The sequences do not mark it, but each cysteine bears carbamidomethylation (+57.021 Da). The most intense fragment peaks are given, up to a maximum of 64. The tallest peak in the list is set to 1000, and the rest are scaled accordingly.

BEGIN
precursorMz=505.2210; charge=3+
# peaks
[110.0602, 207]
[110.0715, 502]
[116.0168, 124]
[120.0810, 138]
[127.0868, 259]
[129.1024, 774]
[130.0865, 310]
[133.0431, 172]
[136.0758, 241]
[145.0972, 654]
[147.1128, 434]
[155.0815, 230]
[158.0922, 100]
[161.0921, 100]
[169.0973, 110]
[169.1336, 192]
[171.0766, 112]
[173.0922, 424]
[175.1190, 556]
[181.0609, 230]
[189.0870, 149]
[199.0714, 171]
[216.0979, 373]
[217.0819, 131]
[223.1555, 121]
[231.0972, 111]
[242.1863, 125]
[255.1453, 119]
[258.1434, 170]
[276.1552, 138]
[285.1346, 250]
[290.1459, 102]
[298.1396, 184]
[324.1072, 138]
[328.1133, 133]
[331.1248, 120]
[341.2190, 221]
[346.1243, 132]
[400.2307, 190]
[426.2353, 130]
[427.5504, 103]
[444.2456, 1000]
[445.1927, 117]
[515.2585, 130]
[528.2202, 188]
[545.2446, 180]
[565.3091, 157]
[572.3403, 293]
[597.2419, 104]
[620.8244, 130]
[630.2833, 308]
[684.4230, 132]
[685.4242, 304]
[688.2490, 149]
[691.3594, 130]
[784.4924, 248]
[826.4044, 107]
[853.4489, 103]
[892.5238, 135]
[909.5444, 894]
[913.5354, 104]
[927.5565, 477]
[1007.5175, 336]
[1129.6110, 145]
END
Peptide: HFENCPVDDQPR
Confidence: firm, 99%
Modified residues: only the fixed ones
Monoisotopic mass: 1512.6416 Da
Precursor error: -0.3 ppm
Explained intensity: 19%
Residues the ladder does not order: H1-F2, E3-N4, P6-V7, Q10-P11
Annotation:
110.0715	immonium H
120.0810	immonium F
133.0431	immonium C(cam)
158.0922	y1-17
175.1190	y1
255.1453	y2-17
285.1346	b2
400.2307	y3
515.2585	y4
528.2202	b4
630.2833	y5
688.2490	b5
826.4044	y7

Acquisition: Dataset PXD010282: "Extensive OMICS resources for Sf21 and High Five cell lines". The study covers Spodoptera frugiperda and Trichoplusia ni. Protein cleavage by trypsin. Where isotope peaks gave a fragment's charge, it was converted to its singly charged m/z.